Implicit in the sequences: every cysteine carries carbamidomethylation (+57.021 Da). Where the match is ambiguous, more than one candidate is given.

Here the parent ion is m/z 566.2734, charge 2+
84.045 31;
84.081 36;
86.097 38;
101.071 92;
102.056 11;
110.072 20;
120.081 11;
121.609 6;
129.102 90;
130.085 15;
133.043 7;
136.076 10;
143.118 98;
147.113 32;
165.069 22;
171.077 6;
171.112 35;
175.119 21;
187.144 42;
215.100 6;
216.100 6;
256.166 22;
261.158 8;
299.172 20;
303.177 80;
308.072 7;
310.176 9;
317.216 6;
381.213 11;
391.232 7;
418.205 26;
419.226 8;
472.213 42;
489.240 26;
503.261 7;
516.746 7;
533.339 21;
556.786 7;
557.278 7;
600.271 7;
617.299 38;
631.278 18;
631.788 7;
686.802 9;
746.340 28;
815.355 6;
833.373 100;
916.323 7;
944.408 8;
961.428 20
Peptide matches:
1) GLQSEQADQR (99%)
Monoisotopic mass: 1130.5316 Da
Precursor mass error: +0.6 ppm
Cleavages seen: 8 of 9
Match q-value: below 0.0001
From protein: DAD domain-containing protein (A0A7M7M662)
Organism: Nasonia vitripennis
Measured neutral mass: 1130.532 Da
Ions assigned:
175.119  y1
303.177  y2
418.205  y3
489.240  y4
617.299  y5
746.340  y6
833.373  y7
961.428  y8
171.112  b2
299.172  b3
472.213  y4-NH3
600.271  y5-NH3
815.355  y7-H2O
944.408  y8-NH3
143.118  a2
84.045  imm. E-H2O
86.097  imm. L/I
101.071  imm. Q
102.056  imm. E

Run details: Organism(s): Nasonia vitripennis. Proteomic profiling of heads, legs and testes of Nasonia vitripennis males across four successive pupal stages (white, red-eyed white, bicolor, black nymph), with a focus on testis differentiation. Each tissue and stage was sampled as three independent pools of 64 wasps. Protease: trypsin. Measured on Q Exactive HF.